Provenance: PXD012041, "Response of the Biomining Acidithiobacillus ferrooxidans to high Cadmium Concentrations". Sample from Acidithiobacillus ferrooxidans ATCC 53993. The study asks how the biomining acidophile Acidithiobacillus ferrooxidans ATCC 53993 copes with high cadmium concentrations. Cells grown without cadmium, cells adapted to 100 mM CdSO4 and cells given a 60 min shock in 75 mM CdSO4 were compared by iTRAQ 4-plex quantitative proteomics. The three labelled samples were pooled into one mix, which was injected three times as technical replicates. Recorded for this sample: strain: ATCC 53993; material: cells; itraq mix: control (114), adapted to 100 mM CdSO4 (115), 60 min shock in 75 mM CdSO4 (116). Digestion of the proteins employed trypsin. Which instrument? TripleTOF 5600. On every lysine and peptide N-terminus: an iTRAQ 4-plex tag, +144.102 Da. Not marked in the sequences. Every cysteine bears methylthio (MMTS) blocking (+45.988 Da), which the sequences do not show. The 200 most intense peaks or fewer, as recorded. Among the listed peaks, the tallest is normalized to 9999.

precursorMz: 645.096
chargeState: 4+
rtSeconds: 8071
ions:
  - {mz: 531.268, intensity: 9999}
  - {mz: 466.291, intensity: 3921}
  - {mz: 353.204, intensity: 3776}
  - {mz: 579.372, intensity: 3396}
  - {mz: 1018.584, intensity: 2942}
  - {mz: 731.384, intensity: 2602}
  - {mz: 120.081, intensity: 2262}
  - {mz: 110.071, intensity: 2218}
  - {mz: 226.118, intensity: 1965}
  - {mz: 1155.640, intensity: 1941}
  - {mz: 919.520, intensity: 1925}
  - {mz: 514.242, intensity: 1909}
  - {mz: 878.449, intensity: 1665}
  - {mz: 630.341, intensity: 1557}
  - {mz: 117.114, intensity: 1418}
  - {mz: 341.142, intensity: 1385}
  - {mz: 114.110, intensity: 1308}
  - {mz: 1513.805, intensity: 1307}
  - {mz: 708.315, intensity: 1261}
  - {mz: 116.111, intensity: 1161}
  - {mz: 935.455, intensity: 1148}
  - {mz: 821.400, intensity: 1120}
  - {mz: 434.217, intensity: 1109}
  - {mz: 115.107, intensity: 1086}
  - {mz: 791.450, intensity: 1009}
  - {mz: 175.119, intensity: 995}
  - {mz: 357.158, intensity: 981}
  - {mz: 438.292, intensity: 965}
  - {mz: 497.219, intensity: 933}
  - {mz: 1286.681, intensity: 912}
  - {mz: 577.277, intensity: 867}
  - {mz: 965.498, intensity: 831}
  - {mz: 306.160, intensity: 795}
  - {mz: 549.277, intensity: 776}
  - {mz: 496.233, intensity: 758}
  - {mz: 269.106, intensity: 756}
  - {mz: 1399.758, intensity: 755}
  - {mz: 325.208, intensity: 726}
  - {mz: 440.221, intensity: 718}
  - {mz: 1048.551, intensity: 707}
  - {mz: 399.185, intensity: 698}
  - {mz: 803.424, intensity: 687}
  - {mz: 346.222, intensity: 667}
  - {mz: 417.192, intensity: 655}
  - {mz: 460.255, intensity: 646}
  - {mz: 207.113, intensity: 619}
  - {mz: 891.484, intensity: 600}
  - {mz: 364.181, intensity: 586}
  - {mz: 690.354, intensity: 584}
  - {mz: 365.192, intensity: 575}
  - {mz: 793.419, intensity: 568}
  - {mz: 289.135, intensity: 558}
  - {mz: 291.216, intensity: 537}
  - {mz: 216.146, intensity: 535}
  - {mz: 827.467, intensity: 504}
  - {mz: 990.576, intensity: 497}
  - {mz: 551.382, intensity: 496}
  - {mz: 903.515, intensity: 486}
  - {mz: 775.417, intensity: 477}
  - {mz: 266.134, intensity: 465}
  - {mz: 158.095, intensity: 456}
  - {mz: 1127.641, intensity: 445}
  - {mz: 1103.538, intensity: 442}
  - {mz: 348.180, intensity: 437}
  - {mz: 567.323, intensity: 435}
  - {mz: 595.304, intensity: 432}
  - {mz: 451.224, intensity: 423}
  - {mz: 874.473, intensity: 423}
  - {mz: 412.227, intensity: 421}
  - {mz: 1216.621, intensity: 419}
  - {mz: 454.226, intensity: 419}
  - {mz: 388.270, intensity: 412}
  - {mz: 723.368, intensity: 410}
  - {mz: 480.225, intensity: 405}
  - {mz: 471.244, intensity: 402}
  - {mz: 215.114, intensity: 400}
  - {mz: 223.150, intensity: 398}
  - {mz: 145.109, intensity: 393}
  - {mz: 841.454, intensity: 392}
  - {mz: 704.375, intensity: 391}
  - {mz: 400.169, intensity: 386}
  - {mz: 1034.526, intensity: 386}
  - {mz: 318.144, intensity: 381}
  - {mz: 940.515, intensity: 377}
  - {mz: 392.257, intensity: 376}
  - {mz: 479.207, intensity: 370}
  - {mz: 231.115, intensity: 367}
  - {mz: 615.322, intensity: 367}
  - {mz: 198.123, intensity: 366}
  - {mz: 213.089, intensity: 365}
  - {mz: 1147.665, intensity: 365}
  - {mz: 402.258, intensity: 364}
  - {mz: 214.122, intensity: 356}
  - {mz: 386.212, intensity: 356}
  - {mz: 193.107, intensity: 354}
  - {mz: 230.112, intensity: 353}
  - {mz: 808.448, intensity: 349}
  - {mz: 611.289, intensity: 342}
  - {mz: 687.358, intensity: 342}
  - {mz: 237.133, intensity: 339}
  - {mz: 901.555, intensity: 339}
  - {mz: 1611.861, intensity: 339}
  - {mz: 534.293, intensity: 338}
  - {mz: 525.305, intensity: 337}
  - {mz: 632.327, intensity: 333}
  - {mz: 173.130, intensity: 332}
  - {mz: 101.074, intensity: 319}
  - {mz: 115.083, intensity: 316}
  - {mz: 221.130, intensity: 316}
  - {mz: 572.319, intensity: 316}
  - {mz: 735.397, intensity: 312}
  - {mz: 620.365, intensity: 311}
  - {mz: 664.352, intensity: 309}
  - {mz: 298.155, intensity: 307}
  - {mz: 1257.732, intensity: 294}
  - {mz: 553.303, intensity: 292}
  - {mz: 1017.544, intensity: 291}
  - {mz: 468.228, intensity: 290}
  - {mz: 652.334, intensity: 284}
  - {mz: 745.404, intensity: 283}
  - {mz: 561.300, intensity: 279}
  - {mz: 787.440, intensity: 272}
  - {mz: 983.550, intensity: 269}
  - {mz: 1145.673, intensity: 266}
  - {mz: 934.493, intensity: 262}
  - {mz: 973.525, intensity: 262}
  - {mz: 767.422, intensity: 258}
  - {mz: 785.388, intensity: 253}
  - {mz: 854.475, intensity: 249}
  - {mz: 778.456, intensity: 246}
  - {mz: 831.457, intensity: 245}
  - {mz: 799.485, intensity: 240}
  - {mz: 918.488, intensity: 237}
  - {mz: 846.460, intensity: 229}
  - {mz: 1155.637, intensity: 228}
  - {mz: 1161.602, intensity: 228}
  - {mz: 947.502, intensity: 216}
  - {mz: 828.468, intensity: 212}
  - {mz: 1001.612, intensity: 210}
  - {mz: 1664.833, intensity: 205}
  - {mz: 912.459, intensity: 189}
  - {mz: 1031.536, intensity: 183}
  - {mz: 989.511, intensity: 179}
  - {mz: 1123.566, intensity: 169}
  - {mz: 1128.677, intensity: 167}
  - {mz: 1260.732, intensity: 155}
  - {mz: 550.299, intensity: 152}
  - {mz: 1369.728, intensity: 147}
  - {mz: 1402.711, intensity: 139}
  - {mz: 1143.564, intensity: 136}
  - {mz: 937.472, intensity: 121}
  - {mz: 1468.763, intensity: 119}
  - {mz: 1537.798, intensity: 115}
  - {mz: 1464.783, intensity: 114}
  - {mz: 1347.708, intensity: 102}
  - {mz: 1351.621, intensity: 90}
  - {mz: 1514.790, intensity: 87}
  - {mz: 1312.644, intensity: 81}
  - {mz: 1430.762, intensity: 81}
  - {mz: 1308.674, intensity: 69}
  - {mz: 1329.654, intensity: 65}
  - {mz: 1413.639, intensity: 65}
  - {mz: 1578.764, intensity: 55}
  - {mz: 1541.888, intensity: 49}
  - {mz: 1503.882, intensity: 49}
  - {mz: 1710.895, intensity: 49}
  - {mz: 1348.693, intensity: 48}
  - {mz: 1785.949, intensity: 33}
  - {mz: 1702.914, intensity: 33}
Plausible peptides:
  AHILPDQVHMLNVSFTVPQMR	99%
Elemental formula: C112[13C]3H185N32[15N]O30S2
Backbone bonds with an ion: 19 of 20
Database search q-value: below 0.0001
Source protein: Carbohydrate kinase family protein (DN052_05620, A0A2W1K6P3)
Neutral mass: 2576.355 Da
Stretches of unproven order: P5-D6
Matched peaks: [(110.071, "imm(H)"), (114.110, "reporter"), (115.107, "reporter"), (116.111, "reporter"), (117.114, "reporter"), (120.081, "imm(F)"), (145.109, "cleaved tag"), (158.095, "y1-NH3"), (175.119, "y1"), (198.123, "int. PQ-CO"), (213.089, "int. PD"), (216.146, "b1"), (226.118, "int. PQ"), (237.133, "int. VH"), (266.134, "y4²⁺"), (269.106, "int. HM"), (289.135, "y2-NH3"), (306.160, "y2"), (325.208, "a2"), (341.142, "int. PDQ"), (353.204, "b2"), (357.158, "int. PQM"), (365.192, "int. QVH"), (417.192, "y3-NH3"), (434.217, "y3"), (438.292, "a3"), (454.226, "int. LPDQ"), (460.255, "b7²⁺"), (466.291, "b3"), (496.233, "int. QVHM"), (514.242, "y4-NH3"), (531.268, "y4"), (579.372, "b4"), (630.341, "y5"), (708.315, "int. PDQVHM"), (731.384, "y6"), (791.450, "b6"), (821.400, "y14-NH3²⁺"), (841.454, "b14-H2O²⁺"), (878.449, "y7"), (919.520, "b7"), (965.498, "y8"), (1018.584, "b8"), (1127.641, "a9"), (1155.640, "b9"), (1286.681, "b10"), (1399.758, "b11"), (1513.805, "b12")]